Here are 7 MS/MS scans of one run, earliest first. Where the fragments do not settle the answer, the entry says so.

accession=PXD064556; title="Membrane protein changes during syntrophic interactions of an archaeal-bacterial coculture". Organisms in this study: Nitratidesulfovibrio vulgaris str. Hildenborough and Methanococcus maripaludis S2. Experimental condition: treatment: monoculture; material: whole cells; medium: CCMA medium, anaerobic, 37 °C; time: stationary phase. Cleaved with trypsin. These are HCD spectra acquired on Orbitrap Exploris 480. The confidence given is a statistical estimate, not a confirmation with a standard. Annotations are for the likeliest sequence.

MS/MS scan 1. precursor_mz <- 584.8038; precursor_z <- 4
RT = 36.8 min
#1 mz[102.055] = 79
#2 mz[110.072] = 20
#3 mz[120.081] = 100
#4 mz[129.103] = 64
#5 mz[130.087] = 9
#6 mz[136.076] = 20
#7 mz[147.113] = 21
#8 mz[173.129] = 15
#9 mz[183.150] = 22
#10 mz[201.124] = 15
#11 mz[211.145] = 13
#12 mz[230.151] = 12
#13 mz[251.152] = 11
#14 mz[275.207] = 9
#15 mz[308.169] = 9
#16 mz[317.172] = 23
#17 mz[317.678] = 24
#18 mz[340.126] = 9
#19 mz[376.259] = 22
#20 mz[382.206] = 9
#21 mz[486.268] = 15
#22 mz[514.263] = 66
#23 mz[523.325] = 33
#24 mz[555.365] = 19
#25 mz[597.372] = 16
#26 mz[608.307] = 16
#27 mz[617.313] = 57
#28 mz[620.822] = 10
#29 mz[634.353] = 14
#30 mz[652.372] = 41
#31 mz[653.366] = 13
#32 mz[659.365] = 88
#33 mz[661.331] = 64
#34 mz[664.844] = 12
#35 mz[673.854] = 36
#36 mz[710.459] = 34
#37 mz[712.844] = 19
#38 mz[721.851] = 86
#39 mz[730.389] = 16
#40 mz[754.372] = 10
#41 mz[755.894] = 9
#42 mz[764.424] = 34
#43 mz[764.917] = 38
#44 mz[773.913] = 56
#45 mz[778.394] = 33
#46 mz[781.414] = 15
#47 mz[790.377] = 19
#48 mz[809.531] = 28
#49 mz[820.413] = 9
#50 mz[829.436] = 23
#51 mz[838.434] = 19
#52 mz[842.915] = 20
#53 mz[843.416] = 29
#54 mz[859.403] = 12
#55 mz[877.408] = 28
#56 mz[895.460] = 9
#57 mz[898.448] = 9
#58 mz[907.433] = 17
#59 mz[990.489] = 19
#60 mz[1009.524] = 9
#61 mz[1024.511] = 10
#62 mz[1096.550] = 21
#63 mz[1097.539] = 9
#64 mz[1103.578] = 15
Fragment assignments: none made
Assignment: no confident match

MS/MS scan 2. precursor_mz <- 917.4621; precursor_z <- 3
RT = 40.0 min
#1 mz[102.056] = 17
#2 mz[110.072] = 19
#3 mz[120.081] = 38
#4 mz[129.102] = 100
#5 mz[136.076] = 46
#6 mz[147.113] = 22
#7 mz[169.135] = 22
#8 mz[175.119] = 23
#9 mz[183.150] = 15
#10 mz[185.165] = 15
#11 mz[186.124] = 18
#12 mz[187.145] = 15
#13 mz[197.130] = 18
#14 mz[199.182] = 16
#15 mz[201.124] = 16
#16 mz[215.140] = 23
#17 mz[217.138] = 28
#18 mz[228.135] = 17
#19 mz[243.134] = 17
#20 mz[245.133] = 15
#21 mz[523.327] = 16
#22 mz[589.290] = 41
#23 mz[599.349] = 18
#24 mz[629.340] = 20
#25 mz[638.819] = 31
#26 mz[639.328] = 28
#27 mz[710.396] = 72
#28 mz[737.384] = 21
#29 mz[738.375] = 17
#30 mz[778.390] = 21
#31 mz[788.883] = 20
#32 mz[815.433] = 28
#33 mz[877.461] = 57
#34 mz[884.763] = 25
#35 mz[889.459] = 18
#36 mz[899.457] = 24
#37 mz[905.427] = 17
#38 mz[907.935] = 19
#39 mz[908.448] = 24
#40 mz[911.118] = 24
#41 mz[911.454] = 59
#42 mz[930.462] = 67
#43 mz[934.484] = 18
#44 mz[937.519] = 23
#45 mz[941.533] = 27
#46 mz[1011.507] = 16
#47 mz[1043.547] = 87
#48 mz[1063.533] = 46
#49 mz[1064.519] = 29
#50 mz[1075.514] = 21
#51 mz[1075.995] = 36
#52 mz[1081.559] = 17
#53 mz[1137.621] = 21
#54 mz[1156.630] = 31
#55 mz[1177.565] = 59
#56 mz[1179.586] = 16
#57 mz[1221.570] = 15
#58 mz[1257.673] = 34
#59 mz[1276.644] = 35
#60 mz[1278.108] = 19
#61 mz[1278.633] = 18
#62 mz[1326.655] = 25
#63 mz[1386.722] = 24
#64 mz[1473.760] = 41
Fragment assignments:
y1: 147.113
y4: 523.327
y6: 815.433
y7: 930.462
y8: 1043.547
y9: 1156.630
y10: 1257.673
y10(2+): 629.340
y11: 1386.722
y12: 1473.760
y12(2+): 737.384
y15(2+): 908.448
b2: 245.133
b6: 778.390
b7: 877.461
b8: 934.484
b9: 1063.533
b10: 1177.565
b10(2+): 589.290
b11: 1276.644
b11(2+): 638.819
y1-H2O: 129.102
y15-H2O(2+): 899.457
b14-NH3(2+): 788.883
a2: 217.138
prec-H2O(3+): 911.118
prec-NH3(3+): 911.454
TL-CO internal: 187.145
TL-H2O internal: 197.130
TL internal: 215.140
IE internal: 243.134
immonium E: 102.056
immonium F: 120.081
immonium Y: 136.076
Assignment: MIERTFVGENVSETLIDEYFKTK as its M+1 isotope, probability 0.99

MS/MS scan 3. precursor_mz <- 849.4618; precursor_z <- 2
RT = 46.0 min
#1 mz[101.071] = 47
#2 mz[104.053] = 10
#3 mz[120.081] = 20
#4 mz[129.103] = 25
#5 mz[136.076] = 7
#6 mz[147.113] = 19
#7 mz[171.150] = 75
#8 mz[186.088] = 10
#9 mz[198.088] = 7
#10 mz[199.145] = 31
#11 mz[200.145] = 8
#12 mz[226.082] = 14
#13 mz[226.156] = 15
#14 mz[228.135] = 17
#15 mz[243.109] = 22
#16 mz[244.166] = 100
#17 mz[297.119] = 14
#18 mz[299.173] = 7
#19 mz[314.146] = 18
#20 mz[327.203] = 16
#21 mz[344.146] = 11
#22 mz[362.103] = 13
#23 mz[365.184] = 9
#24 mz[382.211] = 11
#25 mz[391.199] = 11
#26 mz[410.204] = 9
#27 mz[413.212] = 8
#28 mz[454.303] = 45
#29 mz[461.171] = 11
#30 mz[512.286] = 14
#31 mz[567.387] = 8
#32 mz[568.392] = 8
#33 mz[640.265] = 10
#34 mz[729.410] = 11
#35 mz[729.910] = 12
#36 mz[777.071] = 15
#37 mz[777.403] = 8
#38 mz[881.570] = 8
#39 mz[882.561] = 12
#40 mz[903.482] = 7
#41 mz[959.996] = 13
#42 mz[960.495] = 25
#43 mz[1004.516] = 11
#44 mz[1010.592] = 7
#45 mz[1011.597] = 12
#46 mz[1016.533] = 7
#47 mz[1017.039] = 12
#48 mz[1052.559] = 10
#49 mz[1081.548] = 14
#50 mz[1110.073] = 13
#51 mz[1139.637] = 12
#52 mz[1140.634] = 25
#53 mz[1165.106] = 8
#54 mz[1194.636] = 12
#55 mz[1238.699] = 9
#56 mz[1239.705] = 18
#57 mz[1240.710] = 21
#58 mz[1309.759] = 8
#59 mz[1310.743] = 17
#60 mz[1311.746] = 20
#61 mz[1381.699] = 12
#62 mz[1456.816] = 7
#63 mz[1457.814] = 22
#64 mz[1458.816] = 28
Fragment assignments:
y1: 147.113
y10: 1081.548
y11: 1194.636
b3: 391.199
b12: 1381.699
y1-H2O: 129.103
immonium Y: 136.076
Assignment: IYNILSNIIAEDVAK, carrying a sodium ion in place of a proton (+21.982 Da) at an undetermined site, probability 0.40

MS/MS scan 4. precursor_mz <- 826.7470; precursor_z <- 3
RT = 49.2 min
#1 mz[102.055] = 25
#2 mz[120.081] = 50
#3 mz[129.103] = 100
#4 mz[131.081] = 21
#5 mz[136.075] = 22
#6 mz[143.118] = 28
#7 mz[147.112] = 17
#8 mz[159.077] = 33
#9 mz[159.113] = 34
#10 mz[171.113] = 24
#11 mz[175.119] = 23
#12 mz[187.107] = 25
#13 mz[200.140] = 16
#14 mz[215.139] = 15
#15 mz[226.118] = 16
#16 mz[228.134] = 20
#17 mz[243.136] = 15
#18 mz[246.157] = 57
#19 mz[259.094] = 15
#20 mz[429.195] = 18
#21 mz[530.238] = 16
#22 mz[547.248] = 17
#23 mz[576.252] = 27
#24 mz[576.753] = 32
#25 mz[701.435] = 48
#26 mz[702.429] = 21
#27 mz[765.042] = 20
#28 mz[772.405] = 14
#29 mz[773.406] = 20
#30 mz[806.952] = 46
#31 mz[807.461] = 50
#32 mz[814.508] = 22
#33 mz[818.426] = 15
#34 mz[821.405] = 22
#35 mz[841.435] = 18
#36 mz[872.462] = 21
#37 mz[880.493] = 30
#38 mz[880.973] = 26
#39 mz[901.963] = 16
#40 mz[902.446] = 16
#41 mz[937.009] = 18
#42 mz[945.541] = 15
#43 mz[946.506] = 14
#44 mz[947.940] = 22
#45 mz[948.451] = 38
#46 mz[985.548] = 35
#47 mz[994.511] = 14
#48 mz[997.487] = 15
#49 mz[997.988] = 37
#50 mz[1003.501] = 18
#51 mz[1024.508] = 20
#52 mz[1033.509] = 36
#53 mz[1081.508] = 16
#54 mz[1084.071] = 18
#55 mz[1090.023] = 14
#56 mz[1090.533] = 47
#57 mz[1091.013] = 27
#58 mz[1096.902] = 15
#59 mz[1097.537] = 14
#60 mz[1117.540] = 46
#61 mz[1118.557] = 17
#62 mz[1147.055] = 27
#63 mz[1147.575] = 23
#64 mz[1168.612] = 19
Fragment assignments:
y1: 175.119
y2: 246.157
y5: 547.248
y7: 773.406
y8: 902.446
y17(2+): 947.940
y18(2+): 997.487
y20(2+): 1090.023
b2: 187.107
y20-NH3(2+): 1081.508
a2: 159.113
immonium E: 102.055
Assignment: SVLNAVSNVNDIIAQELIGEDAR with a calcium ion in place of two protons (+37.947 Da); the site is not settled, probability 0.40

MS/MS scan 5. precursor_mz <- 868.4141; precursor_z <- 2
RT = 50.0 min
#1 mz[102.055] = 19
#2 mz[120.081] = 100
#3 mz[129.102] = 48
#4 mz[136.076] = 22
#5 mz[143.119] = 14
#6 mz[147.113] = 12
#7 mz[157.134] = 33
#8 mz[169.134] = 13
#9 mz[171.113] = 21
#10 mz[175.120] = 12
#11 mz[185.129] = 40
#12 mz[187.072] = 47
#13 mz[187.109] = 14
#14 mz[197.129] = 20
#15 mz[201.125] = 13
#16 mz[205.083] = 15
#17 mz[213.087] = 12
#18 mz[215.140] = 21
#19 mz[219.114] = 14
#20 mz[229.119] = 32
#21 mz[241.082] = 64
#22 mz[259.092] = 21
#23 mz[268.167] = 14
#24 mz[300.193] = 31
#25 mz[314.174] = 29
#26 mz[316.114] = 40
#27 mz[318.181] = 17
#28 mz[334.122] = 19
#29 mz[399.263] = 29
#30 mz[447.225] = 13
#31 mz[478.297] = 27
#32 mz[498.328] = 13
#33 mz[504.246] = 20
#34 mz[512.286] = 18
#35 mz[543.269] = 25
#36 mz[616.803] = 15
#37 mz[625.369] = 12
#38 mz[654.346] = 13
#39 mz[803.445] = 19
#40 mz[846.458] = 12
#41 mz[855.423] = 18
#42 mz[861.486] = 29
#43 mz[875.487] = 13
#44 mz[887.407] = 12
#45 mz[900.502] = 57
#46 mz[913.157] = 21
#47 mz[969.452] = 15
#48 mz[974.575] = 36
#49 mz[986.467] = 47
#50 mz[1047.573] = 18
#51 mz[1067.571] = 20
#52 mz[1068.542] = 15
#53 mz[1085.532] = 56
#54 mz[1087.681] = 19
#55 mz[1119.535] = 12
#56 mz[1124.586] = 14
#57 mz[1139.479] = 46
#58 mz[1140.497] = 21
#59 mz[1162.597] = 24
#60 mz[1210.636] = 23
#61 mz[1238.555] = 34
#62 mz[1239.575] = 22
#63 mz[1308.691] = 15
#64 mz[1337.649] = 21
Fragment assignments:
y2: 205.083
y3: 334.122
b5: 512.286
b6: 625.369
b8: 855.423
b9: 986.467
b10: 1085.532
y2-H2O: 187.072
y3-H2O: 316.114
VFA internal: 318.181
FAVE internal: 447.225
immonium E: 102.055
immonium F: 120.081
Assignment: VVQNAIDDMVFAVEEG, probability 0.90

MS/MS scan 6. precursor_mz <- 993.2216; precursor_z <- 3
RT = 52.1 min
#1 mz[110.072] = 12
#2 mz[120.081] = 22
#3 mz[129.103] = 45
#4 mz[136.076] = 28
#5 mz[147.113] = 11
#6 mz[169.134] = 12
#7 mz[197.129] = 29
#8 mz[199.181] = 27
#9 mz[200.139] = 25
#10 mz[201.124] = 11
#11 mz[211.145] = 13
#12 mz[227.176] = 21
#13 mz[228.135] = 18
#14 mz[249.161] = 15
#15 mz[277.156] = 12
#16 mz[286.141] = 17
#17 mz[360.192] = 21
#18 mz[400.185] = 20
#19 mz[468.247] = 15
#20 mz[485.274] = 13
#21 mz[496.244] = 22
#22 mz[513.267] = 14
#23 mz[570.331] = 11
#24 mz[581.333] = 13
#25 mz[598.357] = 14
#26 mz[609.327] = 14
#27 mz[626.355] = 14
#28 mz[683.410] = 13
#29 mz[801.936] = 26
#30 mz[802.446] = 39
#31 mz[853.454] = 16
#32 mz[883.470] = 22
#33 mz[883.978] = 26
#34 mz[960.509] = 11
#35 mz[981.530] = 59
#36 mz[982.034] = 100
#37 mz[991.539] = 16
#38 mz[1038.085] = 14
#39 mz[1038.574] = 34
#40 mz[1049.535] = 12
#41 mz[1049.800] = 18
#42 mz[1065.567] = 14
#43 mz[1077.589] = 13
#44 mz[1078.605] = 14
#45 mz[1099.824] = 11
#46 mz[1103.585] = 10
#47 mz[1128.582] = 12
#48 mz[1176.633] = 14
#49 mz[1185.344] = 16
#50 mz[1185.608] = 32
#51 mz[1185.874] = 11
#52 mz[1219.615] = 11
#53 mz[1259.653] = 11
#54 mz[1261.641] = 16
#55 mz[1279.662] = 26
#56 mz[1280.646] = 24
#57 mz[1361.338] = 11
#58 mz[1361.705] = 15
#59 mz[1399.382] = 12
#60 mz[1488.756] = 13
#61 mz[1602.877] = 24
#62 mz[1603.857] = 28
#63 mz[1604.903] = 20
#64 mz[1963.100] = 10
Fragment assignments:
y1: 147.113
y11: 1279.662
y14: 1602.877
y14(2+): 801.936
y15(2+): 883.470
y17(2+): 981.530
y18(2+): 1038.085
b2: 227.176
b5: 513.267
b6: 626.355
y1-H2O: 129.103
y11-H2O: 1261.641
b5-NH3: 496.244
b6-NH3: 609.327
a2: 199.181
a5: 485.274
a6: 598.357
LDG internal: 286.141
PVY internal: 360.192
LDGN internal: 400.185
PVYPL internal: 570.331
PVYPLI internal: 683.410
immonium F: 120.081
immonium Y: 136.076
y15(2+) 13C: 883.978
y17(2+) 13C: 982.034
Assignment: LLDGNLLYIPVYPLISENAIKDDFIK as its M+1 isotope, probability 0.85

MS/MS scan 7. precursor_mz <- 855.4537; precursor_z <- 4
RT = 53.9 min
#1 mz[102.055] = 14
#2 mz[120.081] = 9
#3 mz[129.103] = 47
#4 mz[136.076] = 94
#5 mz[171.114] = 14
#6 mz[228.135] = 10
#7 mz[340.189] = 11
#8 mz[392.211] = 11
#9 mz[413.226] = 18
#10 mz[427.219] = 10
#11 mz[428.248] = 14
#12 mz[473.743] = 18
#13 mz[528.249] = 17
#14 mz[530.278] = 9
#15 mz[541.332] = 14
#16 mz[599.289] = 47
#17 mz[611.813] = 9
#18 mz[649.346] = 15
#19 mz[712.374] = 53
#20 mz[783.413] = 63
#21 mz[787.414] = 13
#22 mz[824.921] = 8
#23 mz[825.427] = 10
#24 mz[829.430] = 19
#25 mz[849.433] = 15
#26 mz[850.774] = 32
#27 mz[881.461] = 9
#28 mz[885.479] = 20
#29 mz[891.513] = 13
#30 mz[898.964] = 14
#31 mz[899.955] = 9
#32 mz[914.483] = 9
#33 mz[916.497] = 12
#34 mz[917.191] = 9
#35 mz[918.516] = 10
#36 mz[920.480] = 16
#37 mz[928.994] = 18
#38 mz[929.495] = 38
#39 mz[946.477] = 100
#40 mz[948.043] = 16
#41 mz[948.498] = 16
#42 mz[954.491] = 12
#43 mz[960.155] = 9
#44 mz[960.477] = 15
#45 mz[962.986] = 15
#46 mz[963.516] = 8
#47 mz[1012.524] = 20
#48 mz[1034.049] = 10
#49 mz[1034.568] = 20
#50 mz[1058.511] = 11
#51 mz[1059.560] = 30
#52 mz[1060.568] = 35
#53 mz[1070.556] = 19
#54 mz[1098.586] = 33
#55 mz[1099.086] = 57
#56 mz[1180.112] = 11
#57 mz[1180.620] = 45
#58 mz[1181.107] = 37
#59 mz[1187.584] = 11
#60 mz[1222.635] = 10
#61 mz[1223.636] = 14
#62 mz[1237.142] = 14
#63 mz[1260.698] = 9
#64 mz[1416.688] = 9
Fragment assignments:
y3: 413.226
y4: 528.249
y5: 599.289
y6: 712.374
y7: 783.413
y7(2+): 392.211
y8: 946.477
y8(2+): 473.743
y9: 1059.560
y9(2+): 530.278
y10: 1222.635
y10(2+): 611.813
y14(2+): 824.921
y15(2+): 881.461
y20(2+): 1180.620
y20(3+): 787.414
b2: 171.114
b4: 428.248
b5: 541.332
b10: 1058.511
b11: 1187.584
b16(2+): 885.479
b17(2+): 928.994
b19(2+): 1034.049
b20(2+): 1098.586
b21(2+): 1180.112
y16-NH3(2+): 929.495
b17-NH3(2+): 920.480
PLE internal: 340.189
SPLE internal: 427.219
immonium E: 102.055
immonium Y: 136.076
y14(2+) 13C: 825.427
y9 13C: 1060.568
b20(2+) 13C: 1099.086
y10 13C: 1223.636
Assignment: VAEKIGMDVDELDKLISPLEYIYAIADHTR as its M+1 isotope, probability 0.99